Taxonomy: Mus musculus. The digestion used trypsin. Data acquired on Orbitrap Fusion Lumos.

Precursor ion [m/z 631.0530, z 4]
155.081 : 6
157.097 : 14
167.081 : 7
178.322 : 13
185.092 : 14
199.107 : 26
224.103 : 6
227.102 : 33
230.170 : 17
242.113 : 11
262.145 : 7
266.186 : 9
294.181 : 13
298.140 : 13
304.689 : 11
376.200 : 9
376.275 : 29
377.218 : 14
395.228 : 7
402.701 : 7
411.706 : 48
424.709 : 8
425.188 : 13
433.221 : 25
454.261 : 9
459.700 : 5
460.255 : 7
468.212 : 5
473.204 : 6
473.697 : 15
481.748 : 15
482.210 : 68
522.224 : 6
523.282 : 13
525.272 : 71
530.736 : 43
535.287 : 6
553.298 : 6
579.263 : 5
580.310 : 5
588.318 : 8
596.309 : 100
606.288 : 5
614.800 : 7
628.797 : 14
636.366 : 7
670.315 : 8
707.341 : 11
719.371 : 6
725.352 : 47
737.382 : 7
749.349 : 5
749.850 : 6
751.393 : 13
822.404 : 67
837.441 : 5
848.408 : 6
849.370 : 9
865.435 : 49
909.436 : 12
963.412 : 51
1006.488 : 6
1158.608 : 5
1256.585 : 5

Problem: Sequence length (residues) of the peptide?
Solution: Number of residues: 19.

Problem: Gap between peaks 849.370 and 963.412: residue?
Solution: The gap comes to 114.042. The residue that fits is asparagine (N), residue mass 114.043.

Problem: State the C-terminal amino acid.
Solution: Lysine, symbol K.

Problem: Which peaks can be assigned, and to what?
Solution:
155.081,int. GP
157.097,int. PS-28
167.081,int. PS-18
185.092,int. PS
199.107,int. PE-28
224.103,int. GPS-18
227.102,int. PE
230.170,whole tag
242.113,int. GPS
262.145,b3-98^2+
294.181,int. PPV
298.140,int. PEA
376.200,b5-98^2+
376.275,y1
395.228,int. PPVT
402.701,y5-18^2+
411.706,y5^2+
425.188,b5^2+
433.221,b6-98^2+
454.261,b2
473.204,b6-18^2+
473.697,b6-17^2+
481.748,b7-98^2+
482.210,b6^2+
522.224,b7-17^2+
523.282,b3-98
525.272,y2
530.736,b7^2+
553.298,int. PPVTTG
579.263,b8^2+
596.309,y3
628.797,b9^2+
636.366,b4-98
670.315,b10-18^2+
707.341,y4-18
725.352,y4
749.349,b12-18^2+
749.850,b12-18^2+ 13C
751.393,b5-98
822.404,y5
849.370,b5
865.435,b6-98
909.436,y6
963.412,b6
1006.488,y7
1158.608,b9-98
1256.585,b9

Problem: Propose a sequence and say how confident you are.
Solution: {"[+229.1629]-SHS[+79.9663]LDNPPVTTGPSPEAC[+45.9877]K[+229.1629]": "90%", "[+229.1629]-S[+79.9663]HSLDNPPVTTGPSPEAC[+45.9877]K[+229.1629]": "5%"}
The peaks do not settle the modification site.

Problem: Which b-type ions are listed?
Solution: b2, b5, b6, b7, b8 and b9.

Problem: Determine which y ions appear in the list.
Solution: y1, y2, y3, y4, y5, y6 and y7.

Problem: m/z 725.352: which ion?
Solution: m/z 725.352 is y4: the last 4 residues (EACK), charge 1+.

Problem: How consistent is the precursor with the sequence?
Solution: The theoretical m/z is 631.0522, which gives an error of +1.3 ppm.